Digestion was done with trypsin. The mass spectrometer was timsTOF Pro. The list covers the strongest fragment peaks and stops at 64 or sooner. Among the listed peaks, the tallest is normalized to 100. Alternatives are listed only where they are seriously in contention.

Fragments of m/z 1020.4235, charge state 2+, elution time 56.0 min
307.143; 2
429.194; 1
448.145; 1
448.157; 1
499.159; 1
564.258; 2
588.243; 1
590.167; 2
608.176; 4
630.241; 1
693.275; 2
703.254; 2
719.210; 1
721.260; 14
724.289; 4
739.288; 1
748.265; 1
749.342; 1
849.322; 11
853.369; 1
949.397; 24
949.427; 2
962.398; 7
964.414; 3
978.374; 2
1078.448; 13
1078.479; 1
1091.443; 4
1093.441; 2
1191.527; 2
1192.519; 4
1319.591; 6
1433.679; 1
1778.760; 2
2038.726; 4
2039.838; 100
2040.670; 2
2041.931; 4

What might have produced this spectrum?
1. TC[Carbamidomethyl]GEC[Carbamidomethyl]IQIEPQC[Carbamidomethyl]AWC[Carbamidomethyl]K (near certain, 99%)

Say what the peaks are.
* 307.14 = y2
* 448.15 = b4
* 564.26 = y4
* 590.17 = b5-H2O
* 608.18 = b5
* 703.25 = b6-H2O
* 721.26 = b6
* 724.29 = y5
* 849.32 = b7
* 949.40 = y7
* 962.40 = b8
* 1078.45 = y8
* 1091.44 = b9
* 1191.53 = y9
* 1319.59 = y10
* 1778.76 = y14
* 2039.84 = prec

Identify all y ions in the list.
y2, y4, y5, y7, y8, y9, y10 and y14.